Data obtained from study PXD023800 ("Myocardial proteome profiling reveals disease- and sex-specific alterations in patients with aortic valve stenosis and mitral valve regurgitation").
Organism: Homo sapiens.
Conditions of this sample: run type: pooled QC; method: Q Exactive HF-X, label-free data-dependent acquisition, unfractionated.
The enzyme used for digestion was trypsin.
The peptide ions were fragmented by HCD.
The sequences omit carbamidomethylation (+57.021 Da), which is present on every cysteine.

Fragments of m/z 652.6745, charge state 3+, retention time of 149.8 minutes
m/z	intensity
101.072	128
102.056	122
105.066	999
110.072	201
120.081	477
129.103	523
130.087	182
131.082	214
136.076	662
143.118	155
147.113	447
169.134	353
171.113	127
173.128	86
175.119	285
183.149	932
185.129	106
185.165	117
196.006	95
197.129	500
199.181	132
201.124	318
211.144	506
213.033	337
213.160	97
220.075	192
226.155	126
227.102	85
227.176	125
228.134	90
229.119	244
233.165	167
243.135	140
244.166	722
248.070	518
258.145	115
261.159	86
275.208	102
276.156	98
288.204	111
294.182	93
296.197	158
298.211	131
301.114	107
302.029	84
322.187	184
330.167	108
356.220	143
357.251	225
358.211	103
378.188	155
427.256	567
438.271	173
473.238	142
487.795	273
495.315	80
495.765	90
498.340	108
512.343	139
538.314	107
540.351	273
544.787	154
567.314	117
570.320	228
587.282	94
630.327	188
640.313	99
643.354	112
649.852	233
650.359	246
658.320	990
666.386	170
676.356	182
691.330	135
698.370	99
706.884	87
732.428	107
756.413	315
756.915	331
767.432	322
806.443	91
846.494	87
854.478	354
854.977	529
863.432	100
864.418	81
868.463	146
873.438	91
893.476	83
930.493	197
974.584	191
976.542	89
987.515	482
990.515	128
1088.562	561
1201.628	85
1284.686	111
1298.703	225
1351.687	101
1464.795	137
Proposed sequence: PLFDGGAPITGYTVEYKK [high]
PTMs: none; Chemical formula: C92H138N20O27; Calculated monoisotopic mass: 1955.0040 Da; Error: -1.2 ppm; Organism: Homo sapiens; Measured neutral mass: 1955.002 Da
Matched peaks: 658.32 (b_7) | 183.15 (a_2) | 136.08 (immonium Y) | 1088.56 (y_9) | 129.10 (y_1-18) | 211.14 (b_2) | 987.52 (y_8) | 120.08 (immonium F) | 147.11 (y_1) | 767.43 (y_6) | 650.36 (y_11^2+ isotope) | 649.85 (y_11^2+) | 1298.70 (y_11) | 930.49 (y_7) | 630.33 (a_7) | 130.09 (y_1-17) | 438.27 (y_3) | 666.39 (y_5) | 544.79 (y_9^2+) | 868.46 (b_9) | 473.24 (b_4) | 102.06 (immonium E) | 567.31 (y_4) | 330.17 (internal TVE) | 301.11 (internal DGGA) | 358.21 (b_3) | 275.21 (y_2) | 640.31 (b_7-18) | 587.28 (b_6) | 873.44 (y_16^2+)